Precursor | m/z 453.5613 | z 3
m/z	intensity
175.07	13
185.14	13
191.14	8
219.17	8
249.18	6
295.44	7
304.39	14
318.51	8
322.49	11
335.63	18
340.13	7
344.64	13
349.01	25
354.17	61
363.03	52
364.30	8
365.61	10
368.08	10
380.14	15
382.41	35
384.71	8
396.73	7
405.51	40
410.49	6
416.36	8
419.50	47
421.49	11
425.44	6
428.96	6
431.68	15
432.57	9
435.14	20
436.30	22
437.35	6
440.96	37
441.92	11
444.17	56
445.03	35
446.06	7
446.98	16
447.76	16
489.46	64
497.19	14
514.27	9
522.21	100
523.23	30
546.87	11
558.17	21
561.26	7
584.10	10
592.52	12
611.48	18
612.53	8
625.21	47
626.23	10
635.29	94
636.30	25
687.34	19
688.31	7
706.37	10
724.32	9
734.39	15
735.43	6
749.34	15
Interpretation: HEDDKVIAFER
Confidence: 99%
Modifications: none
Molecular formula: C59H91N17O20
Backbone bonds with an ion: 8 of 10
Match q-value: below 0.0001
Protein: 1,4-alpha-glucan branching enzyme (BEMITA_LOCUS1616, A0A9P0EWG5)
Measured neutral mass: 1357.662 Da
Order not shown by the fragments: A8-E10
Identified fragments: 175.07: y(1), 354.17: a(3), 363.03: b(6)++, 419.50: b(7)++, 431.68: y(7)++, 489.46: y(8)++, 497.19: b(4), 522.21: y(4), 523.23: y(4) iso1, 546.87: y(9)++, 611.48: y(10)++, 625.21: b(5), 626.23: b(5) iso1, 635.29: y(5), 636.30: y(5) iso1, 724.32: b(6), 734.39: y(6), 735.43: y(6) iso1

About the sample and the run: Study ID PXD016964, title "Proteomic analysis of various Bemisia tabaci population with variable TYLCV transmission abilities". Organism(s): Bemisia tabaci. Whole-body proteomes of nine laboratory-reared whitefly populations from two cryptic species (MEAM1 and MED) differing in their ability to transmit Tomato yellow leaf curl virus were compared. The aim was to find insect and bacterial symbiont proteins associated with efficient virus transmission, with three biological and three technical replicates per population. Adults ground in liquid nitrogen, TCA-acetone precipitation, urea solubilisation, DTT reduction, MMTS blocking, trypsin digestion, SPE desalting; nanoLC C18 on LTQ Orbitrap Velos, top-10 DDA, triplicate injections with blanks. Sample details: material: whole adult insects; medium: cotton seedlings. Proteolytic enzyme: trypsin. The spectra were recorded on LTQ Orbitrap Velos. Fragments were measured at unit resolution, so match them within 0.5 m/z.